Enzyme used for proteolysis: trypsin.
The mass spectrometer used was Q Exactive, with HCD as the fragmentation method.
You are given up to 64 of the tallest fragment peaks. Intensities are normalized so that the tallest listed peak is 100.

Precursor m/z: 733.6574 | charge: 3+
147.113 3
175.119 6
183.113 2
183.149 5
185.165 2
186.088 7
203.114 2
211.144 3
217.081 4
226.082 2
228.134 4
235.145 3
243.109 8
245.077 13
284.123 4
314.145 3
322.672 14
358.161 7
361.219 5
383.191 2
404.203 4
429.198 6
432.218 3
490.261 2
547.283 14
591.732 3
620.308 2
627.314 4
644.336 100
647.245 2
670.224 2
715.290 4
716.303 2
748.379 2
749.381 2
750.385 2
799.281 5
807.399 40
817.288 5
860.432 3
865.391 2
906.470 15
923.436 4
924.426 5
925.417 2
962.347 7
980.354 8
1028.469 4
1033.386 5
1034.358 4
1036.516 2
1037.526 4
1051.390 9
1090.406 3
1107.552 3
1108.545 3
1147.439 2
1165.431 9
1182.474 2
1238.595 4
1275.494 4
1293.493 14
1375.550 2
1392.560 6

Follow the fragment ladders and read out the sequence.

Precursor: m/z 733.6574; charge: 3+; neutral mass: 2197.950 Da.

Start at 19.018 (water plus a proton) and follow the y series from the C-terminus:
y1 175.119: +156.101 = R
y3 361.219: +186.100 = possibly S + V
y4 490.261: +129.042 = E
y5 547.283: +57.022 = G
y6 644.336: +97.053 = P
y7 807.399: +163.063 = Y
y8 906.470: +99.071 = V
Beyond the last y ion, up to the whole peptide (MH+): 1292.49 = a gap of unknown composition

b ladder, read from the N-terminal end, beginning with a proton (1.007):
b 670.224: +669.217 = a gap of unknown composition
b 817.288: +147.064 = F
b 980.354: +163.066 = Y
b 1051.390: +71.036 = A
b 1165.431: +114.041 = a mass that would fit N, or G + G
b 1293.493: +128.062 = Q
b 1392.560: +99.067 = V

Together the steps give {669.217}FYA{114.041}QVYPGE{186.100}R, with each open stretch written as its mass.

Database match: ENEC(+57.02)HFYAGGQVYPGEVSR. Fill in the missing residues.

The gap of 669.217 is ENEC(+57.02)H, calculated 669.218.
The gap of 114.041 is GG, calculated 114.043.
The gap of 186.100 is VS, calculated 186.100.
The peptide's calculated mass is 2197.949 Da.

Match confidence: 99%
Peak labels: y6 (644.336), y7 (807.399), y8 (906.470), y6++ (322.672), y5 (547.283), b11 (1293.493), b8 (1051.390), b10 (1165.431), b7 (980.354), int. GGQ (243.109), b7-H2O (962.347), int. GQ (186.088), y1 (175.119), b12 (1392.560), b6 (817.288), b8-H2O (1033.386), b6-H2O (799.281), y3 (361.219), int. QV (228.134), b11-H2O (1275.494), b8-NH3 (1034.358), y7++ (404.203), int. PGE (284.123), y6-NH3 (627.314), int. AGGQ (314.145), b9-H2O (1090.406), b5 (670.224), y4 (490.261), int. PGEV (383.191), b11++ (647.245), b2-H2O (226.082)